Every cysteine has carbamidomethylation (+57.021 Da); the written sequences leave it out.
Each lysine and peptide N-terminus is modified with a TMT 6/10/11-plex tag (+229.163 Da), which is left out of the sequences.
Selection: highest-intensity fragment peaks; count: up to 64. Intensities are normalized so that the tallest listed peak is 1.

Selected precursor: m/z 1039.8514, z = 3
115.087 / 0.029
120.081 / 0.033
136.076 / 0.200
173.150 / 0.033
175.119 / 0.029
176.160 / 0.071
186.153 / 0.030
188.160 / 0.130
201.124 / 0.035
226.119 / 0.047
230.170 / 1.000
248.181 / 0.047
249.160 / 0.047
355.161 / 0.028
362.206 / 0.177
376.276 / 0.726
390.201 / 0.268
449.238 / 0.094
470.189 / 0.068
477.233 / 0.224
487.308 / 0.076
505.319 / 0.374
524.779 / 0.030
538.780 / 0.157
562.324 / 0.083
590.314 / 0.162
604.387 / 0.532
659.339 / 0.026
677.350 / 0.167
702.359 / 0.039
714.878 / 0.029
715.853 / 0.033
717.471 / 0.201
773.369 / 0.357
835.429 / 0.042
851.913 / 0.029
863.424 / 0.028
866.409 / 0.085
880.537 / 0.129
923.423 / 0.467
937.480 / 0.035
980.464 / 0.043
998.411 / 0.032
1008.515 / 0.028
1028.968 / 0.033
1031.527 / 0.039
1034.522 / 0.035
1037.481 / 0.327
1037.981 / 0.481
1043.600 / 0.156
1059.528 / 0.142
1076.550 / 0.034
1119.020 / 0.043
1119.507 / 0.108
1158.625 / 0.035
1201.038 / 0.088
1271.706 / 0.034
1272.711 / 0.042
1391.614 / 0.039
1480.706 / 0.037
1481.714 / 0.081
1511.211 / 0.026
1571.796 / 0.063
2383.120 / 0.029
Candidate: CSLSWGRPQEDGGADIDYYIVEK via the M+1 peak
Probability correct: 0.85
Runners-up: anything else - 0.15
Matched intensity: 84%; Protein: Titin (Ttn, A2ASS6); Residues: 27689-27711; Residues the ladder does not order: G6-R7, P8-E10, G12-D15
Ions assigned: 136.076 -> imm. Y; 201.124 -> internal SL; 226.119 -> internal PQ; 230.170 -> tag ion; 355.161 -> internal PQE; 362.206 -> a1; 376.276 -> y1; 390.201 -> b1; 449.238 -> a2; 470.189 -> internal PQED; 477.233 -> b2; 487.308 -> y2-H2O; 505.319 -> y2; 538.780 -> b7^2; 562.324 -> a3; 590.314 -> b3; 604.387 -> y3; 659.339 -> b4-H2O; 677.350 -> b4; 715.853 -> b10^2; 717.471 -> y4; 773.369 -> b11^2; 835.429 -> a5; 863.424 -> b5; 880.537 -> y5; 923.423 -> b15^2; 1028.968 -> b17-NH3^2; 1037.481 -> b17^2; 1037.981 -> b17^2 13C; 1043.600 -> y6; 1059.528 -> b7-NH3; 1076.550 -> b7; 1119.020 -> b18^2; 1158.625 -> y7; 1271.706 -> y8; 1272.711 -> y8 13C

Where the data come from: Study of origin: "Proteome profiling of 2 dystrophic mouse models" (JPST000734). The material is from Mus musculus. Conditions of this sample: strain: C57BL/6 background; material: tibialis anterior muscle; health: mixed: healthy and Duchenne muscular dystrophy models; time: 80 weeks of age; multiplexed genotypes: wild type, mdx, mdx52 (3 mice each); fraction: IEF fraction 30. Cleaved with trypsin. Spectra were recorded on Q Exactive using HCD fragmentation.